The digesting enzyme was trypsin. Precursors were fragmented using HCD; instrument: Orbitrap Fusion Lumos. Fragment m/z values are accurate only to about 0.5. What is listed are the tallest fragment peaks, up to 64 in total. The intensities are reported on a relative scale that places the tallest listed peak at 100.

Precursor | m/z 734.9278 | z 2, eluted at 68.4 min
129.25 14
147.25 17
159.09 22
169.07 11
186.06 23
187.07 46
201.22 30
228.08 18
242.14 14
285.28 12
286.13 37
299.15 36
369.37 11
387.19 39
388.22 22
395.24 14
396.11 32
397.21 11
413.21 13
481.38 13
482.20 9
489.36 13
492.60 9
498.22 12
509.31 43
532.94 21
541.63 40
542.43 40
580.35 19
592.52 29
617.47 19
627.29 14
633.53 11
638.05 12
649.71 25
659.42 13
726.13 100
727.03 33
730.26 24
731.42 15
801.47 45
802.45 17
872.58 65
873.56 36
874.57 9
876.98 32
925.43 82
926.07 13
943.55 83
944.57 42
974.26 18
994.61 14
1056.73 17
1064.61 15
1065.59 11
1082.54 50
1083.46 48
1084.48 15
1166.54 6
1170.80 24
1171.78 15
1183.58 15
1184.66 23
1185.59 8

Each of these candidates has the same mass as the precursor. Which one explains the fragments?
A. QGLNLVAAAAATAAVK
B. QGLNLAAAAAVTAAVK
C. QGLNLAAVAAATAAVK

It is B, QGLNLAAAAAVTAAVK.

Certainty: confident, 99%
Peak assignments:
  388.22 y4
  489.36 y5
  659.42 y7
  801.47 y9
  872.58 y10
  943.55 y11
  1056.73 y12
  1170.80 y13
  186.06 b2
  299.15 b3
  413.21 b4
  228.08 y2-H2O
  169.07 b2-NH3
  395.24 b4-H2O
  396.11 b4-NH3
  509.31 b5-NH3
  580.35 b6-NH3
  1064.61 b12-NH3
  498.22 a5
  726.13 precursor-H2O 2+
  397.21 b4-NH3 13C
  802.45 y9 13C
  873.56 y10 13C
  944.57 y11 13C
  1065.59 b12-NH3 13C
  1171.78 y13 13C